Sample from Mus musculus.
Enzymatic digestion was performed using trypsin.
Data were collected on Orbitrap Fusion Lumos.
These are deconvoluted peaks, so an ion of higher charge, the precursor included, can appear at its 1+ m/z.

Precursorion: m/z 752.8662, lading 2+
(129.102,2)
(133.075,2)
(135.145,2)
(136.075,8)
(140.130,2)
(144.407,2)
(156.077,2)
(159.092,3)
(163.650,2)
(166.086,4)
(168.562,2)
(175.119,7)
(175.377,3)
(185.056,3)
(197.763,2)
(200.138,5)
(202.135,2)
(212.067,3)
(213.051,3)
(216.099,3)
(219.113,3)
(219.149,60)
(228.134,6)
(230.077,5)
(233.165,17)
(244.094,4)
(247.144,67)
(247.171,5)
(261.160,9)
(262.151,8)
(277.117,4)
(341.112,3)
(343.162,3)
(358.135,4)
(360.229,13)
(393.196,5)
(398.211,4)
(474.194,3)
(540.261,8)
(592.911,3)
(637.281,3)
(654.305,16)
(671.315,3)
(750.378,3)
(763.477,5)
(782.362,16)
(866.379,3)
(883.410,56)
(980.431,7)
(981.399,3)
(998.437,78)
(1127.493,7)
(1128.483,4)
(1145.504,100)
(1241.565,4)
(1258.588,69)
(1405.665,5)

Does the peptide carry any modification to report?
None to report.

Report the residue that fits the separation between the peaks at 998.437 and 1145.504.
Subtraction gives 147.067, which matches the residue mass of phenylalanine (F) (147.068).

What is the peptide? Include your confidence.
VFLFDTQNFMSR
Conf.: 99%

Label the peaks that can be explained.
- y1, 175.119
- a2, 219.149
- FL-CO internal, 233.165
- b2, 247.144
- FL internal, 261.160
- y2, 262.151
- b3, 360.229
- y3, 393.196
- y4, 540.261
- y5-NH3, 637.281
- y5, 654.305
- y6, 782.362
- y7-NH3, 866.379
- y7, 883.410
- y8-H2O, 980.431
- y8, 998.437
- y9-H2O, 1127.493
- y9-NH3, 1128.483
- y9, 1145.504
- y10-NH3, 1241.565
- y10, 1258.588
- y11, 1405.665